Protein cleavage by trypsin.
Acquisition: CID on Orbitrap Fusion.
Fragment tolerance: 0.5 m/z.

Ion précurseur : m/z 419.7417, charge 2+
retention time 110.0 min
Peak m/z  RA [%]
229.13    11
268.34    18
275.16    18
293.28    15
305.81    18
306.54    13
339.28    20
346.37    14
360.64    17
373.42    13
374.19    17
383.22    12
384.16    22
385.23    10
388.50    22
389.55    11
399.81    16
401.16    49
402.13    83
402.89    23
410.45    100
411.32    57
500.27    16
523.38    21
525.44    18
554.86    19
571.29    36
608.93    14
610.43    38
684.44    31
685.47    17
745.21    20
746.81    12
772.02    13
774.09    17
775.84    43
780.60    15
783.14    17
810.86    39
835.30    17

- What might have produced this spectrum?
  EVAEAAIK[+8.0142]
Estimated confidence: high
Runners-up: none close

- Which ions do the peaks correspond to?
  y2 +IK[+8.0142] (268.34); y3 +A (339.28); y4 +A (410.45); y6 +AE (610.43); y6^2+ (305.81); b2 +EV (229.13); b5 +AEA (500.27); b6 +A (571.29); b7 +I (684.44); b7 iso1 (685.47)

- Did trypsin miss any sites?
  None.

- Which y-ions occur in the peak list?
  y2, y3, y4 and y6.